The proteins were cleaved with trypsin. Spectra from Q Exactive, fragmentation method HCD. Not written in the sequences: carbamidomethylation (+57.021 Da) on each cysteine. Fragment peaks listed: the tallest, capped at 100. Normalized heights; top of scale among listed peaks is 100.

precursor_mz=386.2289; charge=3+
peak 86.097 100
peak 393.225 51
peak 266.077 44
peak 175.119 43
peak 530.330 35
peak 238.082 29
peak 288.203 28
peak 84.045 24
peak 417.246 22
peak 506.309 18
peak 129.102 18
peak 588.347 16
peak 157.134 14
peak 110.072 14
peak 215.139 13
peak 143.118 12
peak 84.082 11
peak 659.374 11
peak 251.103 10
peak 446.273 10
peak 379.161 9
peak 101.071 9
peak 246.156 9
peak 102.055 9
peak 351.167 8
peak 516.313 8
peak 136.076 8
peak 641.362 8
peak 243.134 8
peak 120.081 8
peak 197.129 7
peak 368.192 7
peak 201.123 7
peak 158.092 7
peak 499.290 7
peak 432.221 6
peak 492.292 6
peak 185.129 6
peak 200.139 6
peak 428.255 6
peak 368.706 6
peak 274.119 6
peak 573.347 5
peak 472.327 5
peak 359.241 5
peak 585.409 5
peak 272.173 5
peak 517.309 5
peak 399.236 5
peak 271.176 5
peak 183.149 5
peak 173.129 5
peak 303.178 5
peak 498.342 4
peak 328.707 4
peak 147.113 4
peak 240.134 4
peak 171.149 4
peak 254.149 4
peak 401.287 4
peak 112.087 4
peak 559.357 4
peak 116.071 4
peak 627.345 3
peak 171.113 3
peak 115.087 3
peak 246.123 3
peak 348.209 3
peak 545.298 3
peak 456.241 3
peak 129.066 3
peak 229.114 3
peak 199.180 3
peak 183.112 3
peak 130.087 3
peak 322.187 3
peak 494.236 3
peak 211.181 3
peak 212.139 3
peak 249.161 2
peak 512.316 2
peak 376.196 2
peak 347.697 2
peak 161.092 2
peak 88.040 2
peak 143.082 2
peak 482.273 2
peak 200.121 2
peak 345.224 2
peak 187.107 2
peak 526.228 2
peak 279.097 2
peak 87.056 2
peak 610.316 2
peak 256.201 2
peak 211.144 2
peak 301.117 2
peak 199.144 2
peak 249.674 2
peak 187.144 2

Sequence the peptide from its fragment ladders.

Precursor at m/z 386.2289 and 3+, hence neutral mass 1155.665 Da.

y series, C-terminal residue first, counted from water plus a proton (19.018):
y1 175.119: +156.101 = R
y2 288.203: +113.084 = L/I
y3 417.246: +129.043 = E
y4 530.330: +113.084 = L/I
Subtract the last y ion from the whole peptide (MH+): 626.34 = an unresolved gap

b series, reading in from the N-terminus, initial value a proton (1.007):
b2 200.139: +199.132 = tentatively A + K, order unknown
b4 428.255: +228.116 = tentatively D + L/I, or E + V, order unknown
b5 499.290: +71.035 = A
b6 627.345: +128.055 = Q

Together the steps give [gap 199.132][gap 228.116]AQLELR, with each open stretch written as its mass. Any L could be I.

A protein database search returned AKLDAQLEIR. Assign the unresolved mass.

199.132: AK, 199.132 by calculation
228.116: LD, 228.111 by calculation
Its calculated mass is 1155.661 Da, and the precursor gives 1155.665.

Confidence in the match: almost certain, 99%
Interpreted peaks:
86.097: imm(L/I)
175.119: y1
530.330: y4
288.203: y2
84.045: imm(E-H2O)
417.246: y3
84.082: imm(K-NH3)
101.071: imm(Q)
102.055: imm(E)
641.362: y5-NH3
158.092: y1-NH3
499.290: b5
200.139: b2
428.255: b4
399.236: y3-H2O
271.176: y2-NH3
112.087: imm(R-NH3)
627.345: b6
183.112: b2-NH3
512.316: y4-H2O
88.040: imm(D)
200.121: y3-H2O++
610.316: b6-NH3